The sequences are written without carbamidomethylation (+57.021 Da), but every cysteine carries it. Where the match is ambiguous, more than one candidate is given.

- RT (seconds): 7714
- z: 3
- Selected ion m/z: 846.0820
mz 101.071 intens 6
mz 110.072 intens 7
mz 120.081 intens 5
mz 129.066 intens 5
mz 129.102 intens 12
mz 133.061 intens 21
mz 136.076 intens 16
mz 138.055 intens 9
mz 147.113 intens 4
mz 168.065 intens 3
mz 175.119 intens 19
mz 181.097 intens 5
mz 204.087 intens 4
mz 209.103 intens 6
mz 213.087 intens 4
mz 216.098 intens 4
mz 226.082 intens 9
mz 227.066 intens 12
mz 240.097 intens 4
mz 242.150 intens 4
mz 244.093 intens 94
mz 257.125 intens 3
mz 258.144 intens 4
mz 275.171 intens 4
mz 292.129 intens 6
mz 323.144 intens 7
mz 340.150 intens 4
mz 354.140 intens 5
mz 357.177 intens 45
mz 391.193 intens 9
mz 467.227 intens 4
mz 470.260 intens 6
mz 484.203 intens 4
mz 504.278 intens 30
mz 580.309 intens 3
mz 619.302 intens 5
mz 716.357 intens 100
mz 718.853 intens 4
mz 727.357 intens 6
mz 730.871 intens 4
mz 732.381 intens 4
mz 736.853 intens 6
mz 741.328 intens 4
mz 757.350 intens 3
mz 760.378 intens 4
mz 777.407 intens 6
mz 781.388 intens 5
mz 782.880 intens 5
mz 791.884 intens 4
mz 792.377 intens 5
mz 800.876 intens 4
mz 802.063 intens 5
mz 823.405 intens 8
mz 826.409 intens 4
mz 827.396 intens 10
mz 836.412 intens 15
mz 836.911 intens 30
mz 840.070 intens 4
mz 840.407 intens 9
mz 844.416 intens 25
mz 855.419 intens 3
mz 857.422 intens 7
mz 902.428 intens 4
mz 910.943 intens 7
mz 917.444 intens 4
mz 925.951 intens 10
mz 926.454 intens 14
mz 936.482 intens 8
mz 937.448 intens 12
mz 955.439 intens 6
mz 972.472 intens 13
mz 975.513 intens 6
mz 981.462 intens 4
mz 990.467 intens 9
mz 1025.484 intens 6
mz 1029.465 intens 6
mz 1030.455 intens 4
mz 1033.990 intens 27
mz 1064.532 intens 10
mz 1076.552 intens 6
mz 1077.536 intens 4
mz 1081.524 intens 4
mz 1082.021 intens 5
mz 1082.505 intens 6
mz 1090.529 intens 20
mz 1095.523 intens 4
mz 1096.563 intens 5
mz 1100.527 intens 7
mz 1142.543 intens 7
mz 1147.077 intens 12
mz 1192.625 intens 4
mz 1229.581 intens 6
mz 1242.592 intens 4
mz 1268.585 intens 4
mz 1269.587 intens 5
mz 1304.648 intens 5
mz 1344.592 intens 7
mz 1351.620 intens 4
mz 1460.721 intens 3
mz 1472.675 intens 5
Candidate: DQLLSEHLQKDEQQQPDLSER
Confidence: 99%
Other candidates: none close
PTMs: none | Explained intensity: 70% | Precursor neutral mass: 2535.224 Da | Residues the ladder does not order: D1-Q2, S19-E20
Peaks accounted for: 101.071 imm. Q | 110.072 imm. H | 175.119 y1 | 213.087 PD internal | 216.098 a2 | 226.082 b2-H2O | 227.066 b2-NH3 | 242.150 QL internal | 244.093 b2 | 257.125 QQ internal | 340.150 b3-NH3 | 354.140 SEH internal | 357.177 b3 | 391.193 y3 | 467.227 LSEH internal | 470.260 b4 | 504.278 y4 | 619.302 y5 | 716.357 y6 | 718.853 b12++ | 727.357 y18+++ | 736.853 y12++ | 782.880 b13++ | 791.884 y13-H2O++ | 792.377 y13-NH3++ | 800.876 y13++ | 823.405 b7 | 826.409 y7-H2O | 827.396 y7-NH3 | 840.070 precursor-H2O+++ | 840.407 precursor-NH3+++ | 844.416 y7 | 857.422 y14++ | 902.428 b15-NH3++ | 910.943 b15++ | 917.444 y15-NH3++ | 925.951 y15++ | 926.454 y15++ 13C | 936.482 b8 | 955.439 y8-NH3 | 972.472 y8 | 981.462 y16-H2O++ | 990.467 y16++ | 1025.484 y17-NH3++ | 1033.990 y17++ | 1064.532 b9 | 1081.524 y18-H2O++ | 1082.021 y18-NH3++ | 1082.505 y9-H2O | 1090.529 y18++ | 1100.527 y9 | 1147.077 y19++ | 1192.625 b10 | 1229.581 y10 | 1344.592 y11 | 1472.675 y12

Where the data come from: Organism of origin: Homo sapiens. Sample details: material: ejaculated spermatozoa. Proteins were subjected to digestion with trypsin. Fragmented using HCD.